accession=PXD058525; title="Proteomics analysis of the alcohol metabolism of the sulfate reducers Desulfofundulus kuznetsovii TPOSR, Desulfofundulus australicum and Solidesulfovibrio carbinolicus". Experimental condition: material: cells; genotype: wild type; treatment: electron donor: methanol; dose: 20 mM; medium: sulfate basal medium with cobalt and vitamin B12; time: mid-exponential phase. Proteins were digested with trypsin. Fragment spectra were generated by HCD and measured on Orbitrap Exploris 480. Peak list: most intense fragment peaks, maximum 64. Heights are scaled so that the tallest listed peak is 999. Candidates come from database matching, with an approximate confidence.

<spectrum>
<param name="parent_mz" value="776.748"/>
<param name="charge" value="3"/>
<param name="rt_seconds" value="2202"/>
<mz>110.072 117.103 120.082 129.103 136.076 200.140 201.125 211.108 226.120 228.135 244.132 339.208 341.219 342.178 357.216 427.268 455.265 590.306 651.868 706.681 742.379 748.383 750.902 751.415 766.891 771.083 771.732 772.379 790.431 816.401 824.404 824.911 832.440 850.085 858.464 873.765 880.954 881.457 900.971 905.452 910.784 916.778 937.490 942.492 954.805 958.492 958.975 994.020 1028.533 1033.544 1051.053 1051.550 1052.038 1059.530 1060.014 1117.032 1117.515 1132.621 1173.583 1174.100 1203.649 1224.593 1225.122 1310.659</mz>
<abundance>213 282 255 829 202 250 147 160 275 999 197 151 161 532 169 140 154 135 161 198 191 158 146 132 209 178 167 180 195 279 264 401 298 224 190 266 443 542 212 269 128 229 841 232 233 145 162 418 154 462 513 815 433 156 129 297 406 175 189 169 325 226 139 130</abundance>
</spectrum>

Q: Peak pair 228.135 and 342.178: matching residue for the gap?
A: Between the peaks lies a gap of 114.043, matching asparagine (N), for which the residue mass is 114.043.

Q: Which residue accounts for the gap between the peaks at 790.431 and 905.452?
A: The difference is 115.021, which corresponds to aspartate (D), residue mass 115.027.

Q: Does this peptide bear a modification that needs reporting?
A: Modifications to report: none.

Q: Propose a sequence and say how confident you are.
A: VQNILIDDDVAVKDSLWTAGR
P(correct): 99%
Runners-up: nothing close

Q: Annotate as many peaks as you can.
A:
mz,ion
200.140,a2
211.108,b2-NH3
228.135,b2
341.219,internal-NIL
342.178,b3
427.268,a4
455.265,b4
590.306,y5
651.868,y12++
766.891,y14++
771.083,precursor-NH3+++
790.431,y7
824.404,y15++
824.911,y15++ M+1
880.954,y16++
881.457,y16++ M+1
905.452,y8
937.490,y17++
994.020,y18++
1033.544,y9
1051.053,y19++
1051.550,y19++ M+1
1132.621,y10
1203.649,y11

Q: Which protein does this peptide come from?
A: Dihydroxyacetone kinase subunit DhaK (C3Y92_15460, A0A4P6HQT4, Solidesulfovibrio carbinolicus), residues 127 to 147.

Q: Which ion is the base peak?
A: The identity of the m/z 228.135 peak is b2: the first 2 residues (VQ), charge 1+.

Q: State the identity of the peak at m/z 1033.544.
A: Ion y9 is the peak at m/z 1033.544: the last 9 residues (KDSLWTAGR), charge 1+.